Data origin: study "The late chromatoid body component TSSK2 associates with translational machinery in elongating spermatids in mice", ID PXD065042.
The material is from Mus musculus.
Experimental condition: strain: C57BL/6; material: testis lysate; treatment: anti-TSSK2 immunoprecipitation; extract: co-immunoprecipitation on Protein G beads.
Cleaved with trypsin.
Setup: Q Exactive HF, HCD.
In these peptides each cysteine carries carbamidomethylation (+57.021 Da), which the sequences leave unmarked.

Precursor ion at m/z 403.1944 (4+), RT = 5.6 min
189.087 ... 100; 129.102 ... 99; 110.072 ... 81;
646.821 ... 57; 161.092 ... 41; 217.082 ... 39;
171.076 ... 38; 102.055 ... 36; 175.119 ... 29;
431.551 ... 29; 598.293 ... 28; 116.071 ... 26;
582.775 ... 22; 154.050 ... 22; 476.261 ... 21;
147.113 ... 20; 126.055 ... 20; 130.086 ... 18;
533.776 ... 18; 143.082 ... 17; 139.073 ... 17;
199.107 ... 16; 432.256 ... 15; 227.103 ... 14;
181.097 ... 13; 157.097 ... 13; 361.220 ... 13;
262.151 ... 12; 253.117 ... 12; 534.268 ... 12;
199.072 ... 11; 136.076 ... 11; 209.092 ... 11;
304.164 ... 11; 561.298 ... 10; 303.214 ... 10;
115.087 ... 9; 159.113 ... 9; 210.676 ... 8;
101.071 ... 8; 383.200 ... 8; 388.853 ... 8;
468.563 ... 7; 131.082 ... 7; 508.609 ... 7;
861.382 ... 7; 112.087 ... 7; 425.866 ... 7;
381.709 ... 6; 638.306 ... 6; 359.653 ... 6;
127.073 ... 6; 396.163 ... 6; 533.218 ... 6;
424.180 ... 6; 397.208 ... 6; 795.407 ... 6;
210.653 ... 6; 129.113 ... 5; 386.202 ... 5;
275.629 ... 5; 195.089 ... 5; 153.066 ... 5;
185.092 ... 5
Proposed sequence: TSEPEDRPHEERK (confidence 0.99)
Modified residues: none | Formula: C65H104N22O26 | Monoisotopic mass: 1608.7492 Da | Precursor mass error: -0.4 ppm | Matched intensity: 64% | Bonds covered: 10 of 12 | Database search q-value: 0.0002 | Taxon: Mus musculus
Peak identities:
102.055: imm(E)
110.072: imm(H)
112.087: imm(R-NH3)
129.102: y1-H2O
129.113: imm(R)
130.086: y1-NH3
147.113: y1
161.092: a2
171.076: b2-H2O
189.087: b2
199.072: SE-H2O internal
199.107: EP-CO internal
209.092: EP-H2O internal
217.082: SE internal
227.103: EP internal
303.214: y2
431.551: y10+++
432.256: y3
476.261: y7++
533.776: y8++
561.298: y4
598.293: y9++
638.306: y10-NH3++
646.821: y10++
795.407: y6